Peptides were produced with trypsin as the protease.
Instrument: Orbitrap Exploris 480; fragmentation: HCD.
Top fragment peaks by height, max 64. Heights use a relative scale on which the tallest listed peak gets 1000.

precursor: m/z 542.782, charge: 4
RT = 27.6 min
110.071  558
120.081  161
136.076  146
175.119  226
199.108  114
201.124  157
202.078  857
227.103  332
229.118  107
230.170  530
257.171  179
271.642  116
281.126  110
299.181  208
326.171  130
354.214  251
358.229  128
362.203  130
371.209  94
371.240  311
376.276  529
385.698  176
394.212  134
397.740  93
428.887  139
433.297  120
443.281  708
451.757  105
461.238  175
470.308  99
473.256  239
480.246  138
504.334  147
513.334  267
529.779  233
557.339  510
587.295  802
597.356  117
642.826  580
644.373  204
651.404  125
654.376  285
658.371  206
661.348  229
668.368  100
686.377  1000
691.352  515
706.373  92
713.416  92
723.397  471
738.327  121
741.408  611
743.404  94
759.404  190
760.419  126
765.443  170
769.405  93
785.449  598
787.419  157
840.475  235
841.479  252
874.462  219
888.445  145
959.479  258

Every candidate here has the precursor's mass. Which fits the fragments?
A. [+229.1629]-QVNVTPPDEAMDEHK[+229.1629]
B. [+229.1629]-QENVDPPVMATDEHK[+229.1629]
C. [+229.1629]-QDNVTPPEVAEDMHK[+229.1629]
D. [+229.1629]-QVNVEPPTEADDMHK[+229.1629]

Option C: [+229.1629]-QDNVTPPEVAEDMHK[+229.1629]. Compare the matched b and y ions: 7 for A, 4 for B, 17 for C and 6 for D.

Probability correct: 99%
Peak annotations: 376.276 (y1), 513.334 (y2), 257.171 (y2^2+), 644.373 (y3), 759.404 (y4), 888.445 (y5), 959.479 (y6), 480.246 (y6^2+), 529.779 (y7^2+), 642.826 (y9^2+), 428.887 (y9^3+), 691.352 (y10^2+), 461.238 (y10^3+), 358.229 (b1), 473.256 (b2), 587.295 (b3), 787.419 (b5), 769.405 (b5-H2O), 326.171 (internal-PEV), 110.071 (H immonium), 230.170 (tag ion)